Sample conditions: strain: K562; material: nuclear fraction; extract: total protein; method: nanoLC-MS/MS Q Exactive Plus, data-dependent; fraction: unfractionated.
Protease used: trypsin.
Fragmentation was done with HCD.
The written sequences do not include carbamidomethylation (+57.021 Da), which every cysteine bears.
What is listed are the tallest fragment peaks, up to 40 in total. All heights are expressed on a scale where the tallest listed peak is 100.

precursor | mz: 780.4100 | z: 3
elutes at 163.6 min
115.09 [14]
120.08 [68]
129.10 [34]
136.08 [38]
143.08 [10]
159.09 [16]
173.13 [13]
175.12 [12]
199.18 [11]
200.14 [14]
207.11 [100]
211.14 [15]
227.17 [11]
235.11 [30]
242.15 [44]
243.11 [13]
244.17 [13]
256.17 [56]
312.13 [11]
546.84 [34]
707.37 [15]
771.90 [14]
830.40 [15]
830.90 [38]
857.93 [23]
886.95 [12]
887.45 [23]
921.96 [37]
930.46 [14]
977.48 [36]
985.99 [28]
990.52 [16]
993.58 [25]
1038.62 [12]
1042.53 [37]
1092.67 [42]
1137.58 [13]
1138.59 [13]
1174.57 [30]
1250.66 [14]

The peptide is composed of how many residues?
Residues: 20.

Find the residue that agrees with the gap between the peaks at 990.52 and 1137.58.
Here the gap is 147.06, a match for phenylalanine (F) with its residue mass of 147.07.

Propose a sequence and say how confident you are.
1) AAILQQTAEYIFSLEQEKTR (secure, 99%)

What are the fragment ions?
115.09 a2, 120.08 immonium F, 136.08 immonium Y, 143.08 b2, 175.12 y1, 199.18 internal IL-CO, 207.11 internal FS-CO, 227.17 internal IL, 235.11 internal FS, 242.15 internal LQ, 256.17 b3, 707.37 y11++, 771.90 y12++, 857.93 y14++, 921.96 y15++, 977.48 y16-NH3++, 985.99 y16++, 990.52 y8, 1042.53 y17++, 1137.58 y9, 1138.59 y9 isotope, 1250.66 y10

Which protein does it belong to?
Transcription factor AP-4 (TFAP4, Q01664), residues 86 to 105.